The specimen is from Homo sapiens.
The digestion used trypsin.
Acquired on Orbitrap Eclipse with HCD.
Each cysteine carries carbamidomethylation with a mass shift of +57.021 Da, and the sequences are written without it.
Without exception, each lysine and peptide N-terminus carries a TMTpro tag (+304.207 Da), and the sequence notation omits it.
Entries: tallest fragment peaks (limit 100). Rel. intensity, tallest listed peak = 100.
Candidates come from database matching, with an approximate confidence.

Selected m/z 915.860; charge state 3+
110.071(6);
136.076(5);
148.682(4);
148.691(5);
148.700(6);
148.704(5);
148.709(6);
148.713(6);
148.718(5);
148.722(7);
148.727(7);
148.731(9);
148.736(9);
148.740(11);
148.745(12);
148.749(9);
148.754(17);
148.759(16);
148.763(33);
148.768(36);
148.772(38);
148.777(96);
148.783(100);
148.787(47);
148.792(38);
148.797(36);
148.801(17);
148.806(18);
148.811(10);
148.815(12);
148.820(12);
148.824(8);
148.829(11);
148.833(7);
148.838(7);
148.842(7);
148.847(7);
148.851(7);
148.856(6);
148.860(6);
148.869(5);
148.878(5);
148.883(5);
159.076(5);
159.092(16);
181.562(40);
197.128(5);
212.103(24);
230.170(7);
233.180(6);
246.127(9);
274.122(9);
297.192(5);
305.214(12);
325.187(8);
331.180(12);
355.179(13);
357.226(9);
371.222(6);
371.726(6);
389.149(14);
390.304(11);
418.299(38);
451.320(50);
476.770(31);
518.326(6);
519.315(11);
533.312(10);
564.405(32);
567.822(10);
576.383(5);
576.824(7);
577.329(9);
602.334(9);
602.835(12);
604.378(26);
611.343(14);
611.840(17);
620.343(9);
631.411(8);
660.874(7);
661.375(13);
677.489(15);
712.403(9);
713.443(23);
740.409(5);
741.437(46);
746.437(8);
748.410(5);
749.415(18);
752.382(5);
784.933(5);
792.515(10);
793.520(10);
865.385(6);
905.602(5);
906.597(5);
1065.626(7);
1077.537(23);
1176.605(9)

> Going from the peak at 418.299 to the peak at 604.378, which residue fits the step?
Delta = 186.079; match: tryptophan (W) (residue mass 186.079).

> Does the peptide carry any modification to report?
No, none to report.

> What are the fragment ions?
y1: 451.320
y2: 564.405
y3: 677.489
y4: 792.515
y5: 905.602
b1: 418.299
b2: 604.378
b3: 741.437
b3++: 371.222
b5++: 476.770
b6: 1065.626
b6++: 533.312
b7++: 576.824
b8++: 620.343
b7-H2O++: 567.822
b8-H2O++: 611.343
b9-H2O++: 660.874
a1: 390.304
a2: 576.383
a3: 713.443
int. PNI: 325.187
int. CLD: 389.149
Imm-H: 110.071
Imm-W: 159.092
whole tag: 305.214
b7++ M+1: 577.329
b8-H2O++ M+1: 611.840

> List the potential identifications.
IWHPNISSVTGAICLDILK
Probability: 99%
Close rivals: none

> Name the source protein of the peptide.
Ubiquitin-conjugating enzyme E2 K (UBE2K, P61086), residues 79 to 97.